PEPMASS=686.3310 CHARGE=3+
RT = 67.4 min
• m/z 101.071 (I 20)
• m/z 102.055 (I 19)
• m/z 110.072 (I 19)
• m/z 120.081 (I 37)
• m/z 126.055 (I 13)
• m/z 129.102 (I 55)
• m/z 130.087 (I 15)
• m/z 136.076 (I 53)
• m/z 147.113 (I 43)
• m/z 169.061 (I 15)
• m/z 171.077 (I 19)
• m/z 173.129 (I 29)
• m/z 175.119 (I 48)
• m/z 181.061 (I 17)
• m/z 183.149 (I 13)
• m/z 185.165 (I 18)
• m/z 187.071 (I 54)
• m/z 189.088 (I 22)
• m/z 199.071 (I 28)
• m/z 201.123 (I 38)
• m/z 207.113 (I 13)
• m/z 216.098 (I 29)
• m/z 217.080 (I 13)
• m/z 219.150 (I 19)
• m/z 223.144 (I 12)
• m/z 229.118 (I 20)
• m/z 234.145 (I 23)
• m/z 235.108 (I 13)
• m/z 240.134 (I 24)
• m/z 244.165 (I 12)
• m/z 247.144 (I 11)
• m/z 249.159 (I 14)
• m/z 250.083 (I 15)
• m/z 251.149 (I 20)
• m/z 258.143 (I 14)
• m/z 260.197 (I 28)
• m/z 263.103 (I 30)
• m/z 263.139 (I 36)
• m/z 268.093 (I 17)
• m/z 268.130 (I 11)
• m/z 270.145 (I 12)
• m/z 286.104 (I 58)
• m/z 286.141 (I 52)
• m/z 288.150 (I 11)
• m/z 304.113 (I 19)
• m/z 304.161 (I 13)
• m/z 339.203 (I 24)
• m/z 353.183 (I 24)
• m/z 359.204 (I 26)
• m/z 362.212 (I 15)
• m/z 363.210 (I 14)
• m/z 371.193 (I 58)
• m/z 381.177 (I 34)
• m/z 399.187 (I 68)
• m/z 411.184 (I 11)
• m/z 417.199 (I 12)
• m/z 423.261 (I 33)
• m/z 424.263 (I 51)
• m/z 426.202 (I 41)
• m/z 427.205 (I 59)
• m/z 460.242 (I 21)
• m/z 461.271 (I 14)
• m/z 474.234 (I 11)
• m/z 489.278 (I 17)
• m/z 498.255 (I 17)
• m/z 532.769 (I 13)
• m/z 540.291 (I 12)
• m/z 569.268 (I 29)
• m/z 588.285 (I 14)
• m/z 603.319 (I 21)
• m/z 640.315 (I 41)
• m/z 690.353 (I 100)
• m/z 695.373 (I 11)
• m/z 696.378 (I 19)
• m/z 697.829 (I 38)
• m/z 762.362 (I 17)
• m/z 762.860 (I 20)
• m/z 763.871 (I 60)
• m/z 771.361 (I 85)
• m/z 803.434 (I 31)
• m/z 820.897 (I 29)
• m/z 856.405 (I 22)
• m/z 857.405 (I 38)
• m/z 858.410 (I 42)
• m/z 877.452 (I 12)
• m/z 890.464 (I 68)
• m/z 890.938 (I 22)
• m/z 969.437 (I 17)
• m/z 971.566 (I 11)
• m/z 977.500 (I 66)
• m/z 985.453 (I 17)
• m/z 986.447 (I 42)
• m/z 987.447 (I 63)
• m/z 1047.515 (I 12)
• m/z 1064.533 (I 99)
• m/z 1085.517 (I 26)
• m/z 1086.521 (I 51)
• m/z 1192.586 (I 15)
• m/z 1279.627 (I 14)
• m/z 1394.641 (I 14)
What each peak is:
* 101.071 = imm Q
* 102.055 = a1
* 120.081 = imm F
* 175.119 = y1
* 189.088 = a2
* 199.071 = b2-H2O
* 217.080 = b2
* 286.104 = b3-H2O
* 304.113 = b3
* 304.161 = y2
* 399.187 = b4-H2O
* 417.199 = b4
* 489.278 = y3
* 498.255 = b5-H2O
* 532.769 = y9++
* 588.285 = y10-NH3++
* 603.319 = y4
* 640.315 = y11++
* 690.353 = y5
* 697.829 = y12++
* 762.362 = y13-H2O++
* 762.860 = y13-H2O++ iso1
* 771.361 = y13++
* 803.434 = y6
* 820.897 = y14++
* 890.464 = y7
* 977.500 = y8
* 1047.515 = y9-NH3
* 1064.533 = y9
* 1192.586 = y10
* 1279.627 = y11
* 1394.641 = y12
First choice: ESSLVFDSQSSSISNK[+57.0215]ER - 0.90
Molecular formula: C84H137N25O35; Matched intensity: 38%; Bonds covered: 16 of 17; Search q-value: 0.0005; Measured neutral mass: 2055.971 Da; Stretches of unproven order: E1-S2

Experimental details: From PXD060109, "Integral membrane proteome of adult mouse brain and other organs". organism=Mus musculus. Sample conditions: genotype: wild type; material: kidney; extract: integral membrane fraction (carbonate-extracted); time: adult. The protease here was trypsin.